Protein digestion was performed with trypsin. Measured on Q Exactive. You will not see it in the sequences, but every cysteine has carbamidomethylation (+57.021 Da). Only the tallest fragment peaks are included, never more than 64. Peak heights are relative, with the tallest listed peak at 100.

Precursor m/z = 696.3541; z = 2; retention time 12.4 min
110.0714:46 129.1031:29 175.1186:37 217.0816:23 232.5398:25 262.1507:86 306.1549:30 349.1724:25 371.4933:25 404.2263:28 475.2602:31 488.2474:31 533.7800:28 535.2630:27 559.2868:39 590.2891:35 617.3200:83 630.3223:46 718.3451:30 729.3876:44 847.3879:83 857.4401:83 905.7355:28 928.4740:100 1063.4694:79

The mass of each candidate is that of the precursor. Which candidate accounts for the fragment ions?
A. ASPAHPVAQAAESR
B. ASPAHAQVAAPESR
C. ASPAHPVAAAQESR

B fits best.

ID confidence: confident, 99%
Ion assignments: y1 +R at 175.12, y2 +S at 262.15, y4 +PE at 488.25, y5 +A at 559.29, y6 +A at 630.32, y7 +V at 729.39, y8 +Q at 857.44, y9 +A at 928.47, y12²⁺ +PAH at 617.32, b6 at 535.26, internal ES at 217.08, internal PAH at 306.15, imm H at 110.07